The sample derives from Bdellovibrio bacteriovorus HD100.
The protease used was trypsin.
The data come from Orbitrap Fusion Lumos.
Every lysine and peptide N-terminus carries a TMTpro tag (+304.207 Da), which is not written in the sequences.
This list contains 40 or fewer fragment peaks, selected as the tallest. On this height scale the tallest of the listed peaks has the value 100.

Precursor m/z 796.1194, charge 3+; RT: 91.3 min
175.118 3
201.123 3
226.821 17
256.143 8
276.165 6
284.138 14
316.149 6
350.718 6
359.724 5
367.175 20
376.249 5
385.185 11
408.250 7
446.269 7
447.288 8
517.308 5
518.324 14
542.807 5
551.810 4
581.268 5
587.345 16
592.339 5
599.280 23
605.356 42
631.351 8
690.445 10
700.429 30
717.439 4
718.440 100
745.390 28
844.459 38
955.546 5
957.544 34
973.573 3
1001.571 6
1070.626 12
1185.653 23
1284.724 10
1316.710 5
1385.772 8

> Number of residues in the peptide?
The peptide has 20 residues.

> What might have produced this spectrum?
1. AAASLPWTVDILVNNAGITR (prob. 99%)

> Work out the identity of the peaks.
y1 = 175.118, int(SL) = 201.123, int(PW-CO) = 256.143, y2 = 276.165, int(PW) = 284.138, int(TVD) = 316.149, int(PWT-H2O) = 367.175, b1 = 376.249, int(PWT) = 385.185, y4 = 446.269, b2 = 447.288, y5 = 517.308, b3 = 518.324, b4-H2O = 587.345, int(PWTVD) = 599.280, b4 = 605.356, y6 = 631.351, a5 = 690.445, b5-H2O = 700.429, b5 = 718.440, y7 = 745.390, y8 = 844.459, y9 = 957.544, a7 = 973.573, b7 = 1001.571, y10 = 1070.626, y11 = 1185.653, y12 = 1284.724, b10 = 1316.710, y13 = 1385.772

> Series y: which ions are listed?
y1, y2, y4, y5, y6, y7, y8, y9, y10, y11, y12 and y13.

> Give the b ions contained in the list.
b1, b2, b3, b4, b5, b7 and b10.

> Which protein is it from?
3-oxoacyl-(Acyl carrier protein) reductase (fabG, Q6MR20), residues 77 to 96.